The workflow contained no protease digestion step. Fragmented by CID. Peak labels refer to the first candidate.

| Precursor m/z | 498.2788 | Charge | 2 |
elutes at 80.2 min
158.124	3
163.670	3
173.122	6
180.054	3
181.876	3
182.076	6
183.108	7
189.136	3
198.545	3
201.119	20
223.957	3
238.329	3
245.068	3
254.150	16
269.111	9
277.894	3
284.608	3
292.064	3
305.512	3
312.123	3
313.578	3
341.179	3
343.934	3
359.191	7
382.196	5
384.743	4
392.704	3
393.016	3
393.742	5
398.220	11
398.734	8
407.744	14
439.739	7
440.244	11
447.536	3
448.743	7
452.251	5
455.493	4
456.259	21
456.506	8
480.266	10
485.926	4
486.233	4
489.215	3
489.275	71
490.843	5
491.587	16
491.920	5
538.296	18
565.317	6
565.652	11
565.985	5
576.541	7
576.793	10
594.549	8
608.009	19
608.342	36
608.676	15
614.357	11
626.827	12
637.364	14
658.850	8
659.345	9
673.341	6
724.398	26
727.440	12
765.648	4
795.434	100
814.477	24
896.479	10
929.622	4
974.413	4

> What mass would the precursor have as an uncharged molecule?
The calculation (m/z − 1.00728) × 2 returns 994.543 Da.

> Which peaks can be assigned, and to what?
y2	269.11
y3	382.20
y4	538.30
y5	637.36
y6	724.40
y7	795.43
y7^2	398.22
y8	896.48
y8^2	448.74
b4	359.19
b6	614.36
b7	727.44
b8	814.48
b8^2	407.74
y8-18^2	439.74
b3-18	254.15
b4-18	341.18
b5-18	440.24
b8-18^2	398.73
prec-18^2	489.28

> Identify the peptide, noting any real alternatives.
- VTASVRLSY [0.99]

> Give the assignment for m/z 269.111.
m/z 269.111 is assigned as y2, that is, the last 2 residues (SY), charge 1+.

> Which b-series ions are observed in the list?
b4, b6, b7 and b8.

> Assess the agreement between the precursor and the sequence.
Calc. m/z 498.2796, error -1.7 ppm.